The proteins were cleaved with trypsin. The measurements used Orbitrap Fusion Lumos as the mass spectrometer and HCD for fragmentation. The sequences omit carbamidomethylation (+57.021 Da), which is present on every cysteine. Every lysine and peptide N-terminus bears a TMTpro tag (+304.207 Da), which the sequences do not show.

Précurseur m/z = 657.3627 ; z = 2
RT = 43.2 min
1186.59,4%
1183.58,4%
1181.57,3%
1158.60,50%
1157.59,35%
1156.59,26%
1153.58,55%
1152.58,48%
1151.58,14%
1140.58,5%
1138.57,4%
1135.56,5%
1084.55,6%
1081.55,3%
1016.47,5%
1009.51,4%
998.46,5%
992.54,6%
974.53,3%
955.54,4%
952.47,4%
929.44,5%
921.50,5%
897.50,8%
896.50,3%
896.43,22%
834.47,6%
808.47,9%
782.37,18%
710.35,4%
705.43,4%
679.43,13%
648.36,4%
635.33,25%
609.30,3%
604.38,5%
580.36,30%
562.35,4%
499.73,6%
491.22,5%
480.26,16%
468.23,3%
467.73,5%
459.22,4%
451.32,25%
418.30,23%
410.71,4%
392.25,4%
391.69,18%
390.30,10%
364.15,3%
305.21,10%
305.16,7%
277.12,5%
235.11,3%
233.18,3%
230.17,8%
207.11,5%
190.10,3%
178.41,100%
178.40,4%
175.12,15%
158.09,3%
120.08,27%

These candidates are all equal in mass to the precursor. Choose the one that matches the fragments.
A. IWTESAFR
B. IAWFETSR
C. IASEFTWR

A, that is, IWTESAFR. Tally of matched b and y ions: 11 for A, 3 for B and 4 for C.

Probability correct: 0.99
Peak assignments:
* 120.08 = immonium F
* 418.30 = b1
* 896.43 = y7
* 480.26 = y4
* 175.12 = y1
* 305.21 = whole tag
* 390.30 = a1
* 305.16 = y2-NH3
* 834.47 = b4
* 992.54 = b6
* 921.50 = b5
* 604.38 = b2
* 648.36 = prec-H2O^2
* 710.35 = y6
* 705.43 = b3
* 974.53 = b6-H2O
* 609.30 = y5
* 158.09 = y1-NH3